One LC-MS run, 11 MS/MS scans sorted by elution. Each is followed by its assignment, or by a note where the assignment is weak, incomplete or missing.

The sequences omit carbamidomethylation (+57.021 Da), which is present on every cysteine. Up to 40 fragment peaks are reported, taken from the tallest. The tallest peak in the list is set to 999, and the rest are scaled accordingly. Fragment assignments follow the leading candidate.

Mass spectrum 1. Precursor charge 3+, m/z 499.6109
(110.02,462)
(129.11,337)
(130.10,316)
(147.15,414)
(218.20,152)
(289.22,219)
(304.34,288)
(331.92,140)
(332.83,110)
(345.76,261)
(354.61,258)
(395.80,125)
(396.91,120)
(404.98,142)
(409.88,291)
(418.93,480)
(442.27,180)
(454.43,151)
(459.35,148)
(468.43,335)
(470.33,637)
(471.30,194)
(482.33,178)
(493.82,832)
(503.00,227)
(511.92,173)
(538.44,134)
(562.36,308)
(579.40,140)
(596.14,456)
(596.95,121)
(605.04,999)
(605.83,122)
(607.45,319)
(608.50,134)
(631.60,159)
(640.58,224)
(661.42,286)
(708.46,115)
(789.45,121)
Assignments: {"110.02": "immonium H", "129.11": "y(1)-H2O or a(1)", "147.15": "y(1)", "218.20": "y(2)", "289.22": "y(3)", "304.34": "b(5)++", "409.88": "b(7)-H2O++", "418.93": "b(7)++ or y(12)+++", "459.35": "b(8)-H2O++", "468.43": "b(8)++", "470.33": "b(4)", "471.30": "b(4) iso1", "493.82": "precursor-H2O+++", "503.00": "b(9)-H2O++", "511.92": "b(9)++", "538.44": "b(10)-H2O++", "562.36": "y(6)", "579.40": "a(5)", "605.04": "b(11)++", "607.45": "b(5)", "608.50": "b(5) iso1", "631.60": "b(12)-H2O++", "640.58": "b(12)++", "661.42": "y(7)", "708.46": "b(6)", "789.45": "y(8)"}
Matches:
- RSLLHTQVSADAAK, 0.99

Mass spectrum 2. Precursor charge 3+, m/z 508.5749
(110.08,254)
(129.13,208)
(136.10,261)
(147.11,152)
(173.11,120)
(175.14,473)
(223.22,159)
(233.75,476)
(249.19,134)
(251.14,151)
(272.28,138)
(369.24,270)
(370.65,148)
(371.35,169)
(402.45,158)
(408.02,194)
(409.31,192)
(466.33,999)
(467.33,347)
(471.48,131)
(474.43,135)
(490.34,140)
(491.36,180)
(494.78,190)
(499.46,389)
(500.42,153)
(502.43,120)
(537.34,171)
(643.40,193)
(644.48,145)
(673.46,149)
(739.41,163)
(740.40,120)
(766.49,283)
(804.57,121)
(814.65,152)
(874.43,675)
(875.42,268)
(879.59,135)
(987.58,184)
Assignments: {"175.14": "y(1)", "233.75": "y(4)++", "272.28": "y(2)", "369.24": "y(3)", "371.35": "b(7)-H2O++", "466.33": "y(4)", "467.33": "y(4) iso1", "537.34": "y(5)", "874.43": "b(8)", "875.42": "b(8) iso1", "987.58": "b(9)"}
Matches:
- GGERDDEDLAPPPR, 0.90

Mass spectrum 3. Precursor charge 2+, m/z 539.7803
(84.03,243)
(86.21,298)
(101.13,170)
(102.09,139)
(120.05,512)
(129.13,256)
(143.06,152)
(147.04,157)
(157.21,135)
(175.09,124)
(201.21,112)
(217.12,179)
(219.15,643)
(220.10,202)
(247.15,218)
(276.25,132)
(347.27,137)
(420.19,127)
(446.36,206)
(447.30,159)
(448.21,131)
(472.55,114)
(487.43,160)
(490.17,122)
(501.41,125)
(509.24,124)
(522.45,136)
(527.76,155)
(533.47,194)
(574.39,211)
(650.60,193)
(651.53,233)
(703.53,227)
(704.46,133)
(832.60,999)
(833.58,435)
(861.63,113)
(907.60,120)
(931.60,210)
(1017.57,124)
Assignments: {"157.21": "y(1)-H2O", "175.09": "y(1)", "219.15": "a(2)", "247.15": "b(2)", "276.25": "y(2)", "347.27": "y(3)", "446.36": "y(4)", "574.39": "y(5)", "703.53": "y(6)", "704.46": "y(6) iso1", "832.60": "y(7)", "833.58": "y(7) iso1", "931.60": "y(8)"}
Matches:
- FVEEQVATR, 0.99

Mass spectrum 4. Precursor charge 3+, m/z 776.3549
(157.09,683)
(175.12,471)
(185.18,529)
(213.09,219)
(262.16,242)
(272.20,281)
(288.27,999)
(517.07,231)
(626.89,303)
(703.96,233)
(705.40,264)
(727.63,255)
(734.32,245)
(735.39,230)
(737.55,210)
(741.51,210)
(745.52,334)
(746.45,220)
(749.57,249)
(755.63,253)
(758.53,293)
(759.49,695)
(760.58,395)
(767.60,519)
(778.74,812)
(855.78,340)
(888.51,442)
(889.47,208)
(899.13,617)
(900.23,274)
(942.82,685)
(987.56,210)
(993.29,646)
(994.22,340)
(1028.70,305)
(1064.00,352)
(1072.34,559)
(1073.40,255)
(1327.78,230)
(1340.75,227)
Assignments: {"157.09": "a(2) or y(1)-H2O", "175.12": "y(1)", "185.18": "b(2)", "272.20": "b(3)", "745.52": "y(12)++", "855.78": "y(14)++", "888.51": "y(7)", "889.47": "y(7) iso1", "899.13": "y(15)++ or b(17)++", "942.82": "y(16)++", "987.56": "y(8)", "993.29": "y(17)++", "1028.70": "y(18)++", "1072.34": "y(19)++", "1340.75": "b(13)"}
Matches:
- ALSATSSGYYSDHVDQNEQVR, 0.99

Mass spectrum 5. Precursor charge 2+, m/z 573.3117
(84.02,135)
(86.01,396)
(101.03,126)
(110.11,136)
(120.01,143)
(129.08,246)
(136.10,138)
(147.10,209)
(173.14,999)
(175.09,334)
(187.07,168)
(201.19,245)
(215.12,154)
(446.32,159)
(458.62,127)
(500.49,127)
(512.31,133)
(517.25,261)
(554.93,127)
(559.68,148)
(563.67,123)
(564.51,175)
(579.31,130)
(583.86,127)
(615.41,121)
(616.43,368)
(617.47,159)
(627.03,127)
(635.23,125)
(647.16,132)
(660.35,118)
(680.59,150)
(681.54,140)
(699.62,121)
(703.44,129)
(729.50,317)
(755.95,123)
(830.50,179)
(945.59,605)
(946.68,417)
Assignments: {"86.01": "immonium L/I", "173.14": "a(2)", "175.09": "y(1)", "201.19": "b(2)", "446.32": "y(4)", "512.31": "b(5)-H2O", "517.25": "y(5)", "564.51": "precursor-H2O++", "616.43": "y(6)", "617.47": "y(6) iso1", "729.50": "y(7)", "830.50": "y(8)", "945.59": "y(9)", "946.68": "y(9) iso1"}
Matches:
- TVDTLVAVGDR, 0.99

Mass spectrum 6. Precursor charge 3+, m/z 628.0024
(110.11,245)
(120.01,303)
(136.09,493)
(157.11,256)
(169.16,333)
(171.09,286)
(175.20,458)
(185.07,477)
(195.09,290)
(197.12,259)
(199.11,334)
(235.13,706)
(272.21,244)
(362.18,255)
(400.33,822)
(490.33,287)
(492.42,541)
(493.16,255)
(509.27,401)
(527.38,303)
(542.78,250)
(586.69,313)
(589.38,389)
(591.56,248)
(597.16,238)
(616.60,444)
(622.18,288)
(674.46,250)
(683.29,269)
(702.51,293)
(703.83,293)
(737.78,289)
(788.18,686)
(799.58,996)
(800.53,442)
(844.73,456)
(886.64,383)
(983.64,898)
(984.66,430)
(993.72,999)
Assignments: {"157.11": "b(2)-H2O", "175.20": "b(2)", "272.21": "b(3)", "362.18": "y(3)", "490.33": "y(4)", "492.42": "y(9)++", "589.38": "y(5)", "591.56": "y(11)++", "622.18": "precursor-H2O+++", "702.51": "y(6)", "799.58": "y(7)", "800.53": "y(7) iso1", "886.64": "y(8)", "983.64": "y(9)", "984.66": "y(9) iso1"}
Matches:
- SSPVASTAPTPSPLVQSQK, 0.99

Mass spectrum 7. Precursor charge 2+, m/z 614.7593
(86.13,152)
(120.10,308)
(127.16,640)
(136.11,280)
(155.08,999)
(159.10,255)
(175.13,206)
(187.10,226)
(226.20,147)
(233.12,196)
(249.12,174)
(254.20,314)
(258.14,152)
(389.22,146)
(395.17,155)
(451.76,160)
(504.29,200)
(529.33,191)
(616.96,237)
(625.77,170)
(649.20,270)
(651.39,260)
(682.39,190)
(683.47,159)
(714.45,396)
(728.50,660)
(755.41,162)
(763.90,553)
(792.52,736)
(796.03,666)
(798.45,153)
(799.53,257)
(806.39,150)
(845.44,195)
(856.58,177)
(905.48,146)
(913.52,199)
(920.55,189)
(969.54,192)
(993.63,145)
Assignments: {"120.10": "immonium F", "159.10": "a(2)", "175.13": "y(1)", "187.10": "b(2)", "504.29": "y(4)", "651.39": "y(5)", "798.45": "y(6)", "913.52": "y(7)"}
Matches:
- GEEDFFEAER, 0.90

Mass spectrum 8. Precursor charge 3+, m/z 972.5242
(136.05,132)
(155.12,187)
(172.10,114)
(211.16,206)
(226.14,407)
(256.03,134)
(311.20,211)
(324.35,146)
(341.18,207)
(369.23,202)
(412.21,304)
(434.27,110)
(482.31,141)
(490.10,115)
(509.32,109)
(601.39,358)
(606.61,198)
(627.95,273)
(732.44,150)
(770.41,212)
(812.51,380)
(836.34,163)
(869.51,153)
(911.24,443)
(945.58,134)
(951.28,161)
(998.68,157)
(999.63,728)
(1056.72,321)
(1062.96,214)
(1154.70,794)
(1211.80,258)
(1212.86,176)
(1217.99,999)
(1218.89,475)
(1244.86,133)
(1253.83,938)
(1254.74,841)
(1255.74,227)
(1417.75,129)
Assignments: {"256.03": "b(3)", "341.18": "a(4)", "369.23": "b(4)", "482.31": "b(5)", "601.39": "y(7)", "606.61": "y(14)++", "812.51": "y(30)+++", "998.68": "y(24)++", "1062.96": "y(26)++", "1211.80": "y(14)", "1212.86": "y(14) iso1", "1217.99": "y(30)++"}
Matches:
- SAPLLPGGVGAGAGPSVSASAPAVSGAKPASGAAK, 0.60

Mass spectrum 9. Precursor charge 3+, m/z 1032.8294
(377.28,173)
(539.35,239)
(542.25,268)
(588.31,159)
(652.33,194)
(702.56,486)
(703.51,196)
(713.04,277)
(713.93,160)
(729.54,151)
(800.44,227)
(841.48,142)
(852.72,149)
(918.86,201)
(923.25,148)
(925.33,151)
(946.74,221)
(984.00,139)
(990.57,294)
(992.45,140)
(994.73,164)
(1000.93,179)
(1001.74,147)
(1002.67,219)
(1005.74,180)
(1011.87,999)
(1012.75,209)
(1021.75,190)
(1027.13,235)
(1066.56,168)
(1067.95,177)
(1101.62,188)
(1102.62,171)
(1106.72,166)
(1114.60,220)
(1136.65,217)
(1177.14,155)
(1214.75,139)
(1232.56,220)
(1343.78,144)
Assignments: {"377.28": "y(3)", "652.33": "y(5)", "713.04": "y(12)++", "800.44": "b(8)", "992.45": "y(8)", "1002.67": "b(10)", "1027.13": "precursor-H2O+++", "1101.62": "b(11)", "1106.72": "y(9)", "1343.78": "b(13)"}
Matches:
- AGSPEKETSDVIELTDGNFNQLVM(+15.99)KDDK, 0.90

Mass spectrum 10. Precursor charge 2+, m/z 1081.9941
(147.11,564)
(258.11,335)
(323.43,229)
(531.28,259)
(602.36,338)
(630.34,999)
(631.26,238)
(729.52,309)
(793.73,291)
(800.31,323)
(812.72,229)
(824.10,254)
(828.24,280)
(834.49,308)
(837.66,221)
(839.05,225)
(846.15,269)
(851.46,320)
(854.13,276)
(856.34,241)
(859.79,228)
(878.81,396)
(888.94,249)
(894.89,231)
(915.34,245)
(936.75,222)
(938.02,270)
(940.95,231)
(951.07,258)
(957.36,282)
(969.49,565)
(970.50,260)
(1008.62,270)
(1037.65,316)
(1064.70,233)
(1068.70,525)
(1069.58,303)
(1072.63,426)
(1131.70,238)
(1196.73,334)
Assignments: {"147.11": "y(1)", "531.28": "b(5)", "602.36": "a(6)", "630.34": "b(6)", "631.26": "b(6) iso1", "729.52": "b(13)++", "851.46": "b(15)++", "856.34": "b(8)", "969.49": "b(9)", "970.50": "b(9) iso1", "1068.70": "b(10)", "1069.58": "b(10) iso1", "1072.63": "precursor-H2O++", "1196.73": "b(11)"}
Matches:
- KGDDDVPELVQNFEDVSEQ, 0.99

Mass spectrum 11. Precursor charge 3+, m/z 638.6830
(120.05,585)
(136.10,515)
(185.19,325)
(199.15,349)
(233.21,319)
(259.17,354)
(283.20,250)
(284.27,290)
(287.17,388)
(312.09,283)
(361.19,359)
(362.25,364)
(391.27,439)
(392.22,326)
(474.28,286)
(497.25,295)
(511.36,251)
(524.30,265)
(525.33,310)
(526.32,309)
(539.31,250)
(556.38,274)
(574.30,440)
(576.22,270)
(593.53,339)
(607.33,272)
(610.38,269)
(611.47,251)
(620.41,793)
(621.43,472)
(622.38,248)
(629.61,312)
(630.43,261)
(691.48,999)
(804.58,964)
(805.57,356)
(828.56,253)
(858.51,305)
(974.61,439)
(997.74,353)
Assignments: {"120.05": "immonium F", "391.27": "y(3)", "539.31": "b(5)-NH3", "556.38": "b(5)", "620.41": "y(5)", "691.48": "y(6)", "804.58": "y(7)", "805.57": "y(7) iso1", "974.61": "y(9)", "997.74": "b(10)"}
Matches:
- LLQNSPSVTGLLADNPFK, 0.90

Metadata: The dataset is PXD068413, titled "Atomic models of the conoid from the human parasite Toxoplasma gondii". Taxon: Toxoplasma gondii. Digestion protease: trypsin. The experiment used Orbitrap Eclipse as its mass spectrometer. MS2 resolution: low (0.5 m/z tolerance).